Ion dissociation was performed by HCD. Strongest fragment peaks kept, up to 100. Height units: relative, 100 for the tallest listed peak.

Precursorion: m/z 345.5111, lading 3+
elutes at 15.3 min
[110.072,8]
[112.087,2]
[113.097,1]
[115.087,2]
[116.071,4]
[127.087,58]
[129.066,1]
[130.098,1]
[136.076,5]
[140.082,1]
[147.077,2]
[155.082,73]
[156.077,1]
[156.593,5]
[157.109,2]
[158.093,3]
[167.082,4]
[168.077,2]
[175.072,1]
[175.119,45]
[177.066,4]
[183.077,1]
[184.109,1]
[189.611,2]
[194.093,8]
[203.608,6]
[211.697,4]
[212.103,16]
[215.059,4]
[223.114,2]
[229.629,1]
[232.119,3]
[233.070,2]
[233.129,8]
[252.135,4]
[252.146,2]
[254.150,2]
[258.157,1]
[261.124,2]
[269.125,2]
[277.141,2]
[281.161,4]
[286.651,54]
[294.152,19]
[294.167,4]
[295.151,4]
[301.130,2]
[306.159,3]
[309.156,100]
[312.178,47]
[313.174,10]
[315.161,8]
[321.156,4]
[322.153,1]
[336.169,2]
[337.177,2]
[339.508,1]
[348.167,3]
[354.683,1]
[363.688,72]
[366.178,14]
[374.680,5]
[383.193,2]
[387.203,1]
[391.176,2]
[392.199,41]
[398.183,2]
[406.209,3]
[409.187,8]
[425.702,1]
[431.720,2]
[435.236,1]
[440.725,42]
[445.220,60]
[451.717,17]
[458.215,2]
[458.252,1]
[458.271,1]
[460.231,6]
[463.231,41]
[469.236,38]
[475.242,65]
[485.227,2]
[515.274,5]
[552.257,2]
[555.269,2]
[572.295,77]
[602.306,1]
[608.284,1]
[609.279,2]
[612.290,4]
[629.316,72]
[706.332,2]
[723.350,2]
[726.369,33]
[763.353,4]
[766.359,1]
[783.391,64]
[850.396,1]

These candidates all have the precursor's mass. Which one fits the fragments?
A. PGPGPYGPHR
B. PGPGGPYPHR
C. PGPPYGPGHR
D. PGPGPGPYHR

D. Per candidate, the matched b and y ions number 16 for A, 17 for B, 10 for C and 20 for D.

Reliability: 0.99
Matched peaks: 175.119 is y1 | 312.178 is y2 | 156.593 is y2^2 | 475.242 is y3 | 572.295 is y4 | 286.651 is y4^2 | 629.316 is y5 | 315.161 is y5^2 | 726.369 is y6 | 363.688 is y6^2 | 783.391 is y7 | 392.199 is y7^2 | 440.725 is y8^2 | 294.152 is y8^3 | 469.236 is y9^2 | 155.082 is b2 | 252.135 is b3 | 309.156 is b4 | 406.209 is b5 | 463.231 is b6 | 723.350 is b8 | 157.109 is y1-18 | 158.093 is y1-17 | 294.167 is y2-18 | 295.151 is y2-17 | 458.215 is y3-17 | 555.269 is y4-17 | 612.290 is y5-17 | 766.359 is y7-17 | 445.220 is b6-18 | 127.087 is a2 | 281.161 is a4 | 435.236 is a6 | 339.508 is prec-18^3 | 212.103 is internal GPG | 233.129 is internal PY-28 | 261.124 is internal PY | 301.130 is internal YH | 398.183 is internal PYH | 552.257 is internal PGPYH | 110.072 is immonium H | 112.087 is immonium R-17 | 136.076 is immonium Y